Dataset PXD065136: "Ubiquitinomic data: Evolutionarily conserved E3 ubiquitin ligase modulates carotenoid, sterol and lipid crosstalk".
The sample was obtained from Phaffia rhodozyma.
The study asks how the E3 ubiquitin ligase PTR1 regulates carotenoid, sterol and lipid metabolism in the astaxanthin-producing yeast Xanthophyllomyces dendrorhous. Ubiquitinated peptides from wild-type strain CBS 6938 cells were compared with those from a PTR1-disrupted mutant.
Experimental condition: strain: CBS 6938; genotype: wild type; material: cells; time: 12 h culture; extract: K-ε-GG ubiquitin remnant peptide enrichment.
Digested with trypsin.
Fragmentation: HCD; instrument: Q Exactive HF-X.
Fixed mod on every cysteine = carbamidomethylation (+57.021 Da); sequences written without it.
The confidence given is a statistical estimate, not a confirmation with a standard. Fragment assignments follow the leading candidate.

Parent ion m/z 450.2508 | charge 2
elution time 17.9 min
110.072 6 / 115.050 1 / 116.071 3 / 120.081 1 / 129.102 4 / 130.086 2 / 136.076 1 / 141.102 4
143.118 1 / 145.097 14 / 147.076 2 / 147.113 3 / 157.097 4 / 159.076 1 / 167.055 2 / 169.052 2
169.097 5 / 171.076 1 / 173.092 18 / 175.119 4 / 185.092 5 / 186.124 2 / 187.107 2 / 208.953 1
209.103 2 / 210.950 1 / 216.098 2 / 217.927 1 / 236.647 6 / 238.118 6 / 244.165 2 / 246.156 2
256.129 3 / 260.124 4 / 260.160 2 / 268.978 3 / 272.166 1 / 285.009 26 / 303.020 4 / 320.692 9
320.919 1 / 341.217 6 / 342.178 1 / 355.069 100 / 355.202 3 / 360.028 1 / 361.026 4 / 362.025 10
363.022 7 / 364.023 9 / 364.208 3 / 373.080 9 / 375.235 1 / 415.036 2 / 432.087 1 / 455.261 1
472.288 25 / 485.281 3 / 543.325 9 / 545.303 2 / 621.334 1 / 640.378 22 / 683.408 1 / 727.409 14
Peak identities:
| m/z | ion |
|---|---|
| 175.119 | y(1)+ |
| 375.235 | y(3)+ |
| 472.288 | y(4)+ |
| 236.647 | y(4)++ |
| 543.325 | y(5)+ |
| 272.166 | y(5)++ |
| 640.378 | y(6)+ |
| 320.692 | y(6)++ |
| 727.409 | y(7)+ |
| 364.208 | y(7)++ |
| 173.092 | b(2)+ |
| 260.124 | b(3)+ |
| 455.261 | y(4)-NH3+ |
| 355.202 | y(7)-H2O++ |
| 145.097 | a(2)+ |
| 238.118 | internal ASP-H2O |
| 256.129 | internal ASP |
Candidate peptides:
  TASPAPISR [0.99]
Molecular formula: C38H66N12O13; Calculated monoisotopic mass: 898.4872 Da; Mass error: -0.2 ppm; Intensity explained: 36%; Bond coverage: 6 of 8; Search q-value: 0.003; Protein: Synaptic vesicle protein EHS-1 and related EH domain proteins (A0A0F7SF04); Observed mass: 898.487 Da; Specificity: one end was not made by the enzyme